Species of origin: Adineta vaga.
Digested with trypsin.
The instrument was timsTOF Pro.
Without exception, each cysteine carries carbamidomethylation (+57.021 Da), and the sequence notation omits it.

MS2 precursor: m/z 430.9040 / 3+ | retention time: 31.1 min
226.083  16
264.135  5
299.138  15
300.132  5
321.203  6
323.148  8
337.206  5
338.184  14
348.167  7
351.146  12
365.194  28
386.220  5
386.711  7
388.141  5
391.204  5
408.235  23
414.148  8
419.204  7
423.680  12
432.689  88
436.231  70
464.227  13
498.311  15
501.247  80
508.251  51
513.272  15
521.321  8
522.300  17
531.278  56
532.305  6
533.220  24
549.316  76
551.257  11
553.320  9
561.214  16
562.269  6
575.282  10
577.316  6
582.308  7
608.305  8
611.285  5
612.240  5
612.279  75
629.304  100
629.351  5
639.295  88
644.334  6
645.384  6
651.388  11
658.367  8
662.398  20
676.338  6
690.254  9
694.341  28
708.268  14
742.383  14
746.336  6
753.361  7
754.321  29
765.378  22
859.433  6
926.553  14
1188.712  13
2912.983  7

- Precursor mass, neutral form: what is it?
  Taking the proton mass 1.00728 off the m/z and then multiplying by 3 gives 1289.690 Da.

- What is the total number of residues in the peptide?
  10 residues.

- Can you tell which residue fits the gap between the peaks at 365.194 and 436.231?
  They sit 71.037 apart, and that matches alanine (A) (residue mass 71.037).

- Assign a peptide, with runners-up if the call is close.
  LNHALIQYYR
Match confidence: confident

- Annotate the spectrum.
  internal NHA at 323.148 | y2 at 338.184 | b3-NH3 at 348.167 | b3 at 365.194 | a4 at 408.235 | b4-NH3 at 419.204 | b4 at 436.231 | y3 at 501.247 | a5 at 521.321 | b5 at 549.316 | y4-NH3 at 612.279 | y4 at 629.304 | b6 at 662.398 | y5 at 742.383

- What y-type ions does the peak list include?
  y2, y3, y4 and y5.

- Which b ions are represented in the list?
  b3, b4, b5 and b6.